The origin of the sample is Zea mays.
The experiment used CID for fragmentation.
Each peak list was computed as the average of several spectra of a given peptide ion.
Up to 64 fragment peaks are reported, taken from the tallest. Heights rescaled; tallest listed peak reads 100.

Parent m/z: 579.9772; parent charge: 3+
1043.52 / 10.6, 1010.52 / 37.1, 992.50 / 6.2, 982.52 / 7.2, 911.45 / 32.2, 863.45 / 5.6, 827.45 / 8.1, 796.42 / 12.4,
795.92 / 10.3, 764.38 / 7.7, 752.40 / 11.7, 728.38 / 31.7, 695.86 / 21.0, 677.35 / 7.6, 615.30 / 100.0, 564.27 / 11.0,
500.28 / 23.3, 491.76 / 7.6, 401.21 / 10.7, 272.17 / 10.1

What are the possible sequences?
FSLPHLTDVIDVEPR [99%]

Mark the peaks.
272.17 -> y2, 401.21 -> y3, 500.28 -> y4, 615.30 -> y5, 728.38 -> y6, 827.45 -> y7, 1043.52 -> y9, 695.86 -> y12^2, 752.40 -> y13^2, 795.92 -> y14^2, 796.42 -> b7, 911.45 -> b8, 1010.52 -> b9, 992.50 -> b9-H2O, 982.52 -> a9, 564.27 -> internal PHLTD

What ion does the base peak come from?
m/z 615.30 is assigned as y5, that is, the last 5 residues (DVEPR), charge 1+.

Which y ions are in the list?
y2, y3, y4, y5, y6, y7, y9, y12, y13 and y14.

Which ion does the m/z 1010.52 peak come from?
m/z 1010.52, ion b9, the first 9 residues (FSLPHLTDV), charge 1+.